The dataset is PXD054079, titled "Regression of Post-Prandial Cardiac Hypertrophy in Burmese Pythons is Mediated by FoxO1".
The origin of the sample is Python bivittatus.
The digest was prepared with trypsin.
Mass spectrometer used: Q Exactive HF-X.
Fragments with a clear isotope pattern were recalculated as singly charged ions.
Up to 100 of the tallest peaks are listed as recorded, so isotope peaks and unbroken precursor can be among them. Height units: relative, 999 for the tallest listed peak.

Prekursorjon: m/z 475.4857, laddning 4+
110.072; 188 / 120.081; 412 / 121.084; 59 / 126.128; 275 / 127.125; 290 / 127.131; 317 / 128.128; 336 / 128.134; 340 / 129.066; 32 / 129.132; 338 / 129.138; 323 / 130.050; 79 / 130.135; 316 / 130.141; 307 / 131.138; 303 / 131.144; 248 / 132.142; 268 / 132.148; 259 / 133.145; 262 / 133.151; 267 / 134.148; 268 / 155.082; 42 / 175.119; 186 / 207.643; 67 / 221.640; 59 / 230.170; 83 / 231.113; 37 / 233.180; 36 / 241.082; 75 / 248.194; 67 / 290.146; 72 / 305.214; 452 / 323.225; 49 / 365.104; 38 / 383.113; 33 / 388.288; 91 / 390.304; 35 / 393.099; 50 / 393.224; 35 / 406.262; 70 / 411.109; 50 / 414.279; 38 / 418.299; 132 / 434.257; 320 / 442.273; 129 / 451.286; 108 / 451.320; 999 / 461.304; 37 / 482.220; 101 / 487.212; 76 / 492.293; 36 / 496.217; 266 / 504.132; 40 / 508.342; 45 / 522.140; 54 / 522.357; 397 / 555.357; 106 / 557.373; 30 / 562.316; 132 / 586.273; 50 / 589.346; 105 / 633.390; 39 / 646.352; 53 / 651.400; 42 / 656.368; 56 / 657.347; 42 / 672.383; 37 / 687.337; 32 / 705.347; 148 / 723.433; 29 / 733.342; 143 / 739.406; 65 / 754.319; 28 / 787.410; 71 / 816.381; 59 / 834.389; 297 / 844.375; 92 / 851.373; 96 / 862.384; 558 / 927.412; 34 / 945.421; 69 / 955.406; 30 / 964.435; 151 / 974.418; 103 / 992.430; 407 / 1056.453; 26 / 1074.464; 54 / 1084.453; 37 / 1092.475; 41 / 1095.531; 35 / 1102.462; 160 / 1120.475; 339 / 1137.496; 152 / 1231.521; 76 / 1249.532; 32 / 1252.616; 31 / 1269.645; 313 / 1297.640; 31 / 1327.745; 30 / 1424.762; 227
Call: (tmtpro)-EQFEEEQEAK(tmtpro) + an aluminium ion in place of three protons (+23.958 Da) (site open)
Match confidence: 0.90
Neutral mass: 1897.914 Da
Fragment ions:
mz,ion
451.320,y1+
862.384,b4+
305.214,whole tag
120.081,immonium F
522.357,y2+
128.134,tag reporter
1120.475,b6+
129.132,tag reporter
128.128,tag reporter
129.138,tag reporter
434.257,b1+
127.131,tag reporter
130.135,tag reporter
130.141,tag reporter
131.138,tag reporter
834.389,a4+
127.125,tag reporter
126.128,tag reporter
132.142,tag reporter
134.148,tag reporter
133.151,tag reporter
133.145,tag reporter
132.148,tag reporter
131.144,tag reporter
1102.462,b6-H2O+
733.342,y9++
562.316,b2+
844.375,b4-H2O+
406.262,a1+
121.084,immonium F isotope
651.400,y3+
1092.475,a6+
633.390,y3-H2O+